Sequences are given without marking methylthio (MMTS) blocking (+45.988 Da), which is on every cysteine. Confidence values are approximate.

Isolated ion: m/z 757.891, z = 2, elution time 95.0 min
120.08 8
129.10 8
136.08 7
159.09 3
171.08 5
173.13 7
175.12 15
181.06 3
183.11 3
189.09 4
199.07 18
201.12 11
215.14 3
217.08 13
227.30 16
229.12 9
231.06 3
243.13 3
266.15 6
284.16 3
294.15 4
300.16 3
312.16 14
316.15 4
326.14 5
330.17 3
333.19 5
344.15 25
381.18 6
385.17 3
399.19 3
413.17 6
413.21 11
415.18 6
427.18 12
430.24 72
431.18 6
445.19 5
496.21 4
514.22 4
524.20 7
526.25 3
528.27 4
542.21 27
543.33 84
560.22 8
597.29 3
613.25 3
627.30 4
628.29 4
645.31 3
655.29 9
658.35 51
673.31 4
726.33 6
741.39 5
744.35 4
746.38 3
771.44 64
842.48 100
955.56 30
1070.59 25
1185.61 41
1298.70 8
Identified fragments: 175.12 y1; 333.19 y3; 430.24 y4; 543.33 y5; 658.35 y6; 771.44 y7; 842.48 y8; 955.56 y9; 1070.59 y10; 1185.61 y11; 1298.70 y12; 217.08 b2; 330.17 b3; 445.19 b4; 560.22 b5; 673.31 b6; 744.35 b7; 413.21 y4-NH3; 199.07 b2-H2O; 312.16 b3-H2O; 427.18 b4-H2O; 542.21 b5-H2O; 655.29 b6-H2O; 726.33 b7-H2O; 189.09 a2; 645.31 a6; 173.13 internal SL-CO; 183.11 internal SL-H2O; 201.12 internal SL; 229.12 internal LD; 231.06 internal DD; 300.16 internal DLA; 316.15 internal SLD; 344.15 internal LDD; 415.18 internal DDLA; 431.18 internal SLDD
Top candidate: ESLDDLALDIPSAR
How sure: 99%
Chemical formula: C64H107N17O25 | Bond coverage: 11 of 13 | Stretches of unproven order: E1-S2, S12-A13

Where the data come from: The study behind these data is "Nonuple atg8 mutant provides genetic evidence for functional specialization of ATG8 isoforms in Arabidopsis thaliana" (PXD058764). The sample is from Arabidopsis thaliana. Recorded for this sample: strain: Col-0; material: seedlings, 7-day-old; extract: streptavidin pull-down of biotinylated proteins, on-bead trypsin digest. Protease used: trypsin. Mass spectrometer Orbitrap Exploris 480, fragmentation HCD.